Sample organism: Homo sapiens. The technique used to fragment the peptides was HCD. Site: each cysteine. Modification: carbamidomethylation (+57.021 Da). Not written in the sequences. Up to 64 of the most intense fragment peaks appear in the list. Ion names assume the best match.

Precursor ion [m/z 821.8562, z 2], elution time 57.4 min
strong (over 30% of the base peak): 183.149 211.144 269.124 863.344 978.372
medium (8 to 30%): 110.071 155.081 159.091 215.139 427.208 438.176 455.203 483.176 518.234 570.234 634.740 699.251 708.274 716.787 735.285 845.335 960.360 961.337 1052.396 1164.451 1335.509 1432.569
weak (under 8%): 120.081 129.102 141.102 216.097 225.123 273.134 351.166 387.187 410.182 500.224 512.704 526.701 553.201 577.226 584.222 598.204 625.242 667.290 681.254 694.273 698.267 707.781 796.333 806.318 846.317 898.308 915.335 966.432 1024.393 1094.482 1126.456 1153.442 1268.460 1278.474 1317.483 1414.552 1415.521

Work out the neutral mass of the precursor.
1641.698 Da; that is (m/z − 1.00728) times 2.

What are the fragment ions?
518.23	y4
735.29	y6
806.32	y7
863.34	y8
978.37	y9
1164.45	y10
1335.51	y12
1432.57	y13
716.79	y13++
211.14	b2
500.22	y4-H2O
845.34	y8-H2O
846.32	y8-NH3
960.36	y9-H2O
961.34	y9-NH3
1414.55	y13-H2O
707.78	y13-H2O++
708.27	y13-NH3++
183.15	a2
155.08	internal PG
216.10	internal TN
269.12	internal PGN
455.20	internal PGNW
110.07	immonium H
120.08	immonium F
159.09	immonium W

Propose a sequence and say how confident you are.
PIPGNWN[+0.9840]GAGCHTNF [0.99]

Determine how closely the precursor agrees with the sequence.
Since the calculated m/z is 821.8570, the error works out to -1.0 ppm.

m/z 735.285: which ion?
Assignment for m/z 735.285: y6, i.e. the last 6 residues (GCHTNF), charge 1+.

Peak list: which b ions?
b2.